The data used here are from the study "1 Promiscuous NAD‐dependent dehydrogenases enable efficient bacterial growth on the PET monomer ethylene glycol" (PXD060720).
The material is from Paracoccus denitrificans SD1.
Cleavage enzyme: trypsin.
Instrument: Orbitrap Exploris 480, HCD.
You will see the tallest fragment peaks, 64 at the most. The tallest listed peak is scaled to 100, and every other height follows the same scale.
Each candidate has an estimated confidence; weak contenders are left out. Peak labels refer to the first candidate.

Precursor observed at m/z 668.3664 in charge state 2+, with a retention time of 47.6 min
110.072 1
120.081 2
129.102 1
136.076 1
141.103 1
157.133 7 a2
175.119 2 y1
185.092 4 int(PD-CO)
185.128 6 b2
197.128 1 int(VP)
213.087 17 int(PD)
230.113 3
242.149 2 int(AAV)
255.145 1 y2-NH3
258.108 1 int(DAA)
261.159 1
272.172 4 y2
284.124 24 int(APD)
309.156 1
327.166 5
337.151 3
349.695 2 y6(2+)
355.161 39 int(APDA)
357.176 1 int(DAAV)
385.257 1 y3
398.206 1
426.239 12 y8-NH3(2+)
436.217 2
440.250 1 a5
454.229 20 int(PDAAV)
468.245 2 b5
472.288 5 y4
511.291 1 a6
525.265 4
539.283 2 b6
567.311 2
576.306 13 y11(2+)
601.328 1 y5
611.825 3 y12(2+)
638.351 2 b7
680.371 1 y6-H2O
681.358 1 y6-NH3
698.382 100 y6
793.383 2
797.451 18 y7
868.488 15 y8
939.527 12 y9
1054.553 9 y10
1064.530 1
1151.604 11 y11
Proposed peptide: IAPDAAVPESLPR
Confidence in the match: near certain, 99%
Alternative assignments: -
PTMs: none | Molecular formula: C59H98N16O19 | Calculated mass: 1334.7194 Da | Matched intensity: 91% | Cleavages seen: 12 of 12 | Protein: Thioesterase superfamily protein (Pden_2864, A1B604) | Organism: Paracoccus denitrificans | Measured neutral mass: 1334.718 Da | Residues whose order the peaks leave open: none